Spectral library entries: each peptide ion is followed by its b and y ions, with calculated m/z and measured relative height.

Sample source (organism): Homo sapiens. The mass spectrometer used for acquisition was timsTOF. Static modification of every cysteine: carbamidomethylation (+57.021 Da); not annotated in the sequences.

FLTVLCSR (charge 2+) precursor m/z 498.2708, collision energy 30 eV
261.1598 33 b2
362.2074 12 b3
422.1816 26 y3
535.2657 48 y4
634.3341 47 y5
735.3818 100 y6
848.4658 24 y7

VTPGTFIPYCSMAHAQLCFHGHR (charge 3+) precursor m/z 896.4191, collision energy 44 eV
298.1761 33 b3
355.1976 56 b4
369.1993 24 y3
407.1823 12 y6(2+)
456.2453 36 b5
506.2582 25 y4
527.7536 53 y8(2+)
631.8016 44 y10(2+)
653.3267 31 y5
716.3978 16 b7
732.8404 48 y12(2+)
776.3564 19 y13(2+)
813.3573 31 y6
856.3718 30 y14(2+)
926.4413 19 y7
937.9034 25 y15(2+)
986.4298 100 y16(2+)
1042.9718 41 y17(2+)
1054.5000 18 y8
1116.5061 28 y18(2+)
1125.5371 25 y9
1136.5446 22 b10
1188.5398 23 b21(2+)
1195.5406 30 y20(2+)
1223.5765 4 b11
1244.0670 19 y21(2+)
1425.6542 12 b13

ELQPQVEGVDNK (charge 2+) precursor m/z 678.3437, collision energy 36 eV
371.1925 40 b3
376.1827 100 y3
532.2725 94 y5
661.3151 74 y6
760.3835 79 y7
888.4421 25 y8
985.4949 50 y9

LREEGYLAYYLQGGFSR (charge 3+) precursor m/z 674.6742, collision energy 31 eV
466.2408 100 y4
523.2623 88 y5
651.3209 87 y6
748.3624 70 b6
764.4050 51 y7
861.4465 84 b7
927.4683 64 y8
932.4836 32 b8
1095.5470 32 b9
1258.6102 70 b10

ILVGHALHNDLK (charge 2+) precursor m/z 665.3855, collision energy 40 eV
227.1754 55 b2
260.1969 56 y2
375.2238 48 y3
489.2667 57 y4
520.3242 60 b5
591.3613 85 b6
626.3256 65 y5
704.4454 16 b7
739.4097 28 y6
810.4468 100 y7
841.5043 33 b8
947.5057 24 y8
1004.5272 93 y9
1070.5741 59 b10
1103.5956 30 y10
1183.6582 20 b11

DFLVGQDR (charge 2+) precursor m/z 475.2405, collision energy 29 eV
263.1026 26 b2
418.2045 10 y3
475.2260 87 y4
532.2766 32 b5
574.2944 66 y5
687.3784 100 y6
775.3621 16 b7

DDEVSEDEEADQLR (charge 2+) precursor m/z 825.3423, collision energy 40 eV
360.1038 78 b3
416.2616 86 y3
459.1722 60 b4
531.2885 82 y4
546.2042 79 b5
602.3256 54 y5
731.3682 100 y6
790.2737 33 b7
860.4108 44 y7
975.4378 56 y8
1048.3589 65 b9
1104.4803 59 y9
1191.5125 55 y10

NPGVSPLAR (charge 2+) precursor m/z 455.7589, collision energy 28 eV
269.1244 51 b3
456.2929 52 y4
543.3250 100 y5
642.3933 30 y6
665.3617 19 b7
699.4148 48 y7
736.3988 63 b8